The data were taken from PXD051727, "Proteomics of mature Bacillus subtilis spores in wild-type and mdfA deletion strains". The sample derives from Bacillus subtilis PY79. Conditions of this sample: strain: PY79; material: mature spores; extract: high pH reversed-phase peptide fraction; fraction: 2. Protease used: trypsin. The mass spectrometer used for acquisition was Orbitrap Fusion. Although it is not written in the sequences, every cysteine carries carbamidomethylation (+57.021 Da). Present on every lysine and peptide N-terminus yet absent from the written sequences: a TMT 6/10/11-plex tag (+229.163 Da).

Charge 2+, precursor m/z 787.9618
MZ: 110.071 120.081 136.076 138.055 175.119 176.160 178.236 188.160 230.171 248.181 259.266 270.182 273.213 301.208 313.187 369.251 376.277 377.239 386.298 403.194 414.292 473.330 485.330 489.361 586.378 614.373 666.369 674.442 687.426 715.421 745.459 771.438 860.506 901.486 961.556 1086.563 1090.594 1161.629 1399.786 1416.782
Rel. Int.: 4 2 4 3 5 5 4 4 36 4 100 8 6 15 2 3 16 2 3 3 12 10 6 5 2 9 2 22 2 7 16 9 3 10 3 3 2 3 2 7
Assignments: 376.277: y1 +K; 489.361: y2 +I; 674.442: y4 +GQ; 860.506: y6 +AN[Deamidated]; 961.556: y7 +T; 1090.594: y8 +E; 1161.629: y9 +A; 301.208: b1 +A; 414.292: b2 +I; 485.330: b3 +A; 614.373: b4 +E; 715.421: b5 +T; 901.486: b7 +AN[Deamidated]; 1086.563: b9 +GQ; 273.213: a1; 386.298: a2; 586.378: a4; 687.426: a5; 230.171: cleaved tag
Assignment: AIAETAN[Deamidated]GQIK [98%]
PTMs: deamidation on N7 | Formula: C63[13C]8H121N15[15N]2O22 | Monoisotopic mass: 1573.9081 Da | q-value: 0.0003 | Taxon: Bacillus subtilis | Neutral mass: 1573.909 Da | Order taken from the database: A6-N7, G8-Q9